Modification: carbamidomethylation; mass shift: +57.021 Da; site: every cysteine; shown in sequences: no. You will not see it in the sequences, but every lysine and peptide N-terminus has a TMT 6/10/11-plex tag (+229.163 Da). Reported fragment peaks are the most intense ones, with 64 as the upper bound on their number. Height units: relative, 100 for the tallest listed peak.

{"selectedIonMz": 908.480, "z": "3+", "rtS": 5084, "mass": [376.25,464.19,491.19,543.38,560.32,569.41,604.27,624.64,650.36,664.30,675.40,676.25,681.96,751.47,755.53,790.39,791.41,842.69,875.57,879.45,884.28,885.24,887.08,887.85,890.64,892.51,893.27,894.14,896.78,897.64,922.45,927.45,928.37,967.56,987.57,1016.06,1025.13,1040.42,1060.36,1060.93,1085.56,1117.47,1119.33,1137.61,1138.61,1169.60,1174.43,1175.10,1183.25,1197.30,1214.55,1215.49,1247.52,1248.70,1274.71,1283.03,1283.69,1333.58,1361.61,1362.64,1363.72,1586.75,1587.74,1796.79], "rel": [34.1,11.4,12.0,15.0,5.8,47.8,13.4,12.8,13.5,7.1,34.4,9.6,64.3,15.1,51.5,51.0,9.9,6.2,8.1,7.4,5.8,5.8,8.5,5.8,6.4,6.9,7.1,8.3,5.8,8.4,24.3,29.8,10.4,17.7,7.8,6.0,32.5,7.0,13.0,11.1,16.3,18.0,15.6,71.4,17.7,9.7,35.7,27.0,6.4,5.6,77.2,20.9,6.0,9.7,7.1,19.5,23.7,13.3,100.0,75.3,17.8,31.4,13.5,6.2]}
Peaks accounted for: y1 +K = 376.25; y2 +D = 491.19; y3 +L = 604.27; y4 +A = 675.40; y5 +D = 790.39; y6 +H = 927.45; y6²⁺ = 464.19; y7 +L = 1040.42; y8 +P = 1137.61; y8²⁺ = 569.41; y10²⁺ +PQ = 681.96; y11²⁺ +F = 755.53; y17²⁺ = 1119.33; y18²⁺ +T = 1169.60; b4 = 650.36; b5 +T = 751.47; b7 +GN = 922.45; b8 +Y = 1085.56; b8²⁺ = 543.38; b9 +E = 1214.55; b10 +F = 1361.61; b12 +PQ = 1586.75; b13²⁺ +P = 842.69; b14 +L = 1796.79; b15²⁺ +H = 967.56; b16²⁺ +D = 1025.13; b17²⁺ +A = 1060.36; b18²⁺ +L = 1117.47; b19²⁺ +D = 1174.43; y9-H2O = 1247.52; y9-NH3 = 1248.70; y13-H2O²⁺ = 892.51; b16-H2O²⁺ = 1016.06; y4 isotope = 676.25; y5 isotope = 791.41; y6 isotope = 928.37; y8 isotope = 1138.61; b9 isotope = 1215.49; b12 isotope = 1587.74
First choice: GVTYTGNYEFPQPLHDALDK (confident)
Modifications: only the fixed ones | Explained intensity: 76% | Bonds covered: 16 of 19 | Neutral mass: 2722.418 Da | Termini: one end was not made by the enzyme | Order not fixed by the main ion series: G1-V2, G6-N7, P11-Q12

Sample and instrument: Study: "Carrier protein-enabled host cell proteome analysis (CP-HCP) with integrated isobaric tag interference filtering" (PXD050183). Sample: Escherichia coli. Recorded for this sample: strain: DH5-alpha; material: cell lysate digest; medium: LB broth. Digestion protease: trypsin. Run on Orbitrap Fusion, fragmented with CID. Fragment masses are of low resolution, good to about 0.5 m/z.